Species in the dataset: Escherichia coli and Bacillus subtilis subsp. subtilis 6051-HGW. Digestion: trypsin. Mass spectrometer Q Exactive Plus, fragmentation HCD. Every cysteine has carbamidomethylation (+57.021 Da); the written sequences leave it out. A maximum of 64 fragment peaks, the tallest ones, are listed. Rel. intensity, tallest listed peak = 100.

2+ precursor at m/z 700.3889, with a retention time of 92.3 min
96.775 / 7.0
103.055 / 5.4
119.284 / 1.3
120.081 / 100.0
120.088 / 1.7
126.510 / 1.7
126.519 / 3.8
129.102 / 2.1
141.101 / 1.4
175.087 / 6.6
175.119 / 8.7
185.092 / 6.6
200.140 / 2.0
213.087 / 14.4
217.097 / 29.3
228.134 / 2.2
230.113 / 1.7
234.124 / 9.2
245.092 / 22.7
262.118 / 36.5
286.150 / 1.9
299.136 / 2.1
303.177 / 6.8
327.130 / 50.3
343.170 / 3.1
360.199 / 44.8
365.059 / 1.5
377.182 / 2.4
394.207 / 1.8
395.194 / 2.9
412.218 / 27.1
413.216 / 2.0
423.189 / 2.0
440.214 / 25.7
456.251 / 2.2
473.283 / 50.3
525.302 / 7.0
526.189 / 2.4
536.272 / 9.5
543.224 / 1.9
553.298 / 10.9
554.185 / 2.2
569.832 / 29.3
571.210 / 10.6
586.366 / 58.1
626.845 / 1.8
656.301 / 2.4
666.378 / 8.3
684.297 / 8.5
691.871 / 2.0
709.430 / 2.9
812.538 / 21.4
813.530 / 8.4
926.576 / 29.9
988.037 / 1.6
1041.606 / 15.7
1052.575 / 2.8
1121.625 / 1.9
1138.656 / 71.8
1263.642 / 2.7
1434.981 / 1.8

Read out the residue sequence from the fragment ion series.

Neutral mass 1398.763 Da (precursor m/z 700.3889, 2+).

From a start of water plus a proton (19.018), the y ions read from the C-terminal end:
y1 175.119: +156.101 = R
y ion 303.177: +128.058 = a gap that could be Q, or A + G
y ion 360.199: +57.022 = G
y ion 473.283: +113.084 = L/I
y ion 586.366: +113.083 = L/I
y ion 812.538: +226.172 = possibly L/I + L/I
y ion 926.576: +114.038 = N
y ion 1041.606: +115.030 = D
y ion 1138.656: +97.050 = P
From the last y ion to the intact peptide (MH+): 261.11 = a gap that could be F + N

Putting the steps together: <261.11>PDN<226.172>LLG<128.058>R. This is not a full sequence. Read L as L or I.

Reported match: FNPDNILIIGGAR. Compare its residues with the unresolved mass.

261.11: FN, 261.111 by calculation
226.172: IL, 226.168 by calculation
128.058: GA, 128.059 by calculation
Calculated mass 1398.762 Da; observed 1398.763 Da.

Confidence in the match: 0.99
Ions assigned: 175.119 (y_1); 303.177 (y_3); 360.199 (y_4); 473.283 (y_5); 586.366 (y_6); 812.538 (y_8); 926.576 (y_9); 1041.606 (y_10); 1138.656 (y_11); 569.832 (y_11++); 262.118 (b_2); 286.150 (y_3-NH3); 343.170 (y_4-NH3); 456.251 (y_5-NH3); 1121.625 (y_11-NH3); 245.092 (b_2-NH3); 571.210 (b_5-NH3); 684.297 (b_6-NH3); 234.124 (a_2); 691.871 (precursor-NH3++); 185.092 (internal PD-CO); 200.140 (internal NI-CO); 213.087 (internal PD); 228.134 (internal NI); 327.130 (internal NPD); 440.214 (internal PDNI); 553.298 (internal PDNIL); 666.378 (internal PDNILI); 120.081 (imm(F))